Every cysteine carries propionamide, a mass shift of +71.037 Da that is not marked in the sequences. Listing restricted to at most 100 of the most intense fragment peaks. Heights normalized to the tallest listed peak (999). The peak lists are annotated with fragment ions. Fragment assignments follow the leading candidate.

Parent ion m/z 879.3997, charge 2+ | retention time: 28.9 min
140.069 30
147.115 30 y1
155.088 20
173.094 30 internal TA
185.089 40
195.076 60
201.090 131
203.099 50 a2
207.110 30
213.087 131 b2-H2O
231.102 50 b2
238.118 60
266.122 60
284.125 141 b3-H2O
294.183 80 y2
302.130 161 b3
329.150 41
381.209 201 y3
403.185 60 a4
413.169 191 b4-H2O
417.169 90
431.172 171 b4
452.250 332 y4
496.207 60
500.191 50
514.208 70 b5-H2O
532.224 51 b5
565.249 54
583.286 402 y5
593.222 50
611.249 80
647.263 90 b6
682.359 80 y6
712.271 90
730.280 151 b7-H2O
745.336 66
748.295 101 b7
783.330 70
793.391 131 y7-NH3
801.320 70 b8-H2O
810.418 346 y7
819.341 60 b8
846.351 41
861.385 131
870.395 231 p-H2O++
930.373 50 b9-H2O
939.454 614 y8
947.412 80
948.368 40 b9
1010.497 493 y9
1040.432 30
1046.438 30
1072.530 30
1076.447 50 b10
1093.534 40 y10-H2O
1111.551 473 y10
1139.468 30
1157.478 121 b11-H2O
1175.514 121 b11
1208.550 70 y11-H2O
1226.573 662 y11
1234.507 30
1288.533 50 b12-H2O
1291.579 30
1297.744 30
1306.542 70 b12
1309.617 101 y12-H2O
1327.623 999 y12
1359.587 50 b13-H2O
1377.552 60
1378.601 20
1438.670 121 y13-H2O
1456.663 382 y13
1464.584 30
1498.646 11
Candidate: ETAETDTAEQVMASFK
Certainty: 99%
Monoisotopic mass: 1756.7825 Da; Explained intensity: 83%; Bond coverage: 14 of 15; Precursor neutral mass: 1756.785 Da; Residues whose order the peaks leave open: E1-T2

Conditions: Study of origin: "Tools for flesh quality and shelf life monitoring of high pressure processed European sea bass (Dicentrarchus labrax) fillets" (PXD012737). The sample is from Dicentrarchus labrax. Recorded for this sample: run type: pooled QC. Peptides were generated by digestion with trypsin. Acquisition was done on TripleTOF 5600.